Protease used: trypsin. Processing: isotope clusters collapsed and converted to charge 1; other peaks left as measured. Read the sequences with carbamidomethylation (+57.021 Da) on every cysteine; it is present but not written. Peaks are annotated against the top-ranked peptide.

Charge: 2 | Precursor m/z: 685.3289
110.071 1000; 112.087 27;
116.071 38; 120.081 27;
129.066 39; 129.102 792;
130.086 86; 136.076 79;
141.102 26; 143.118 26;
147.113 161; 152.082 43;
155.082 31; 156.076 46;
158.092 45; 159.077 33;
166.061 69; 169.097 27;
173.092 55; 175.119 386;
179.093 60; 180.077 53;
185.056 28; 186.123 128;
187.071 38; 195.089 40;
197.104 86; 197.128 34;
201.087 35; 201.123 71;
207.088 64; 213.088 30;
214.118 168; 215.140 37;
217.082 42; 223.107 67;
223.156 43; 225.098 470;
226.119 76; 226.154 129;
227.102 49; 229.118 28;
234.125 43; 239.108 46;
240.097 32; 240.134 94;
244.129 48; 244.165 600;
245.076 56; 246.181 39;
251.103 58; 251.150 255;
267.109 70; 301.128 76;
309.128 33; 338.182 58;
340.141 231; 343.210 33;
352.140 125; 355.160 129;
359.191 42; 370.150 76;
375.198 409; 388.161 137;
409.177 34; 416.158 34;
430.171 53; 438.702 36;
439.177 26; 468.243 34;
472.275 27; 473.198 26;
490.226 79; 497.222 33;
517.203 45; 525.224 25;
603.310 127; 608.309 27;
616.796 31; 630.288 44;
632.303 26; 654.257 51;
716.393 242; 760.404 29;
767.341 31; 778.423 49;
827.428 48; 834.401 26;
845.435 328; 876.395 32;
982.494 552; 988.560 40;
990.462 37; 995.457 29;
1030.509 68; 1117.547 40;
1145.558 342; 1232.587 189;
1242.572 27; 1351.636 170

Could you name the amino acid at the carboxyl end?
It is arginine (R).

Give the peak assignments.
mz,ion
175.119,y1 +R
375.198,y3 +AE
490.226,y4 +D
603.310,y5 +I
716.393,y6 +I
845.435,y7 +E
982.494,y8 +H
1145.558,y9 +Y
1232.587,y10 +S
616.796,y10++
225.098,b2 +HS
388.161,b3 +Y
525.224,b4 +H
654.257,b5 +E
767.341,b6 +I
995.457,b8 +ID
158.092,y1-NH3
473.198,y4-NH3
827.428,y7-H2O
207.088,b2-H2O
370.150,b3-H2O
197.104,a2
497.222,a4
159.077,internal DA-CO
173.092,internal AE-CO
187.071,internal DA
201.087,internal AE
201.123,internal ID-CO
223.107,internal SY-CO
229.118,internal ID
251.103,internal SY
267.109,internal HE
301.128,internal YH
430.171,internal YHE
517.203,internal SYHE
110.071,immonium H
112.087,immonium R-NH3
136.076,immonium Y

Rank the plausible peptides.
HSYHEIIDAER
Conf.: 99%

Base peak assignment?
The signal at m/z 110.071 is annotated immonium H: the immonium ion of histidine.

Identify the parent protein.
Muscle-specific protein 300 kDa isoform X1 (LOC118265080, A0A9R0F4L3, Spodoptera frugiperda), residues 9783 to 9793; the same sequence is also encoded elsewhere (other genes: 1).

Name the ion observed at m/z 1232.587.
The annotation at m/z 1232.587 is y10, which stands for the last 10 residues (SYHEIIDAER), charge 1+.

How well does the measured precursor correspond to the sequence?
Theoretical m/z 685.3284; mass error +0.7 ppm.